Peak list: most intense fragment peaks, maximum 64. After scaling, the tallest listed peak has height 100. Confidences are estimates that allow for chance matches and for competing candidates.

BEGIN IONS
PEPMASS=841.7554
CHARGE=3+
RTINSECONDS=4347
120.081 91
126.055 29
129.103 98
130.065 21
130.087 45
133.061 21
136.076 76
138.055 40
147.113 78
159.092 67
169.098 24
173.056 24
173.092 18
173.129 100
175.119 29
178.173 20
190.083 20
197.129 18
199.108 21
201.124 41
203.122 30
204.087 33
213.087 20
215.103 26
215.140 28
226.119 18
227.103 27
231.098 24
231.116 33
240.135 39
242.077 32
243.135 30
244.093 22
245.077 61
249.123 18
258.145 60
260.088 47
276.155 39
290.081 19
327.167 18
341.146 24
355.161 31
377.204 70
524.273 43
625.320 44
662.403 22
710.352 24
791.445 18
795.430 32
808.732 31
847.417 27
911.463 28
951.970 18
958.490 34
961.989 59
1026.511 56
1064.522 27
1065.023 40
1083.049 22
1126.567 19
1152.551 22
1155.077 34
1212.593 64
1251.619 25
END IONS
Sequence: VN(+0.98)GSLETKYRWTEYGLTFTEK 99%
Modified residues: deamidation on N2
Formula: C115H171N27O37
Theoretical neutral mass: 2522.2329 Da
Explained intensity: 70%
Organism: Mus musculus
Assigned peaks: 147.11 y1; 276.16 y2; 377.20 y3; 524.27 y4; 625.32 y5; 795.43 y7; 958.49 y8; 847.42 y13^2; 911.46 y14^2; 961.99 y15^2; 1026.51 y16^2; 1083.05 y17^2; 1126.57 y18^2; 1155.08 y19^2; 1212.59 y20^2; 808.73 y20^3; 215.10 b2; 129.10 y1-18; 130.09 y1-17; 258.15 y2-18; 341.15 b4-18; 710.35 b12-17^2; 1065.02 b18-18^2; 173.06 int(N(+0.98)G); 173.13 int(SL-28); 197.13 int(LT-18); 201.12 int(SL); 213.09 int(ET-18); 215.14 int(LT); 231.10 int(ET); 242.08 int(N(+0.98)GS-18); 243.14 int(LE); 249.12 int(TF); 260.09 int(N(+0.98)GS); 120.08 imm. F; 136.08 imm. Y; 159.09 imm. W

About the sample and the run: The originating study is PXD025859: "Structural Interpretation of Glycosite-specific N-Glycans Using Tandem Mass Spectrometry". Recorded for this sample: organism: Mus musculus; material: brain; treatment: sialidase. Proteins were proteolysed with trypsin. Which instrument and fragmentation? Orbitrap Fusion Lumos and HCD.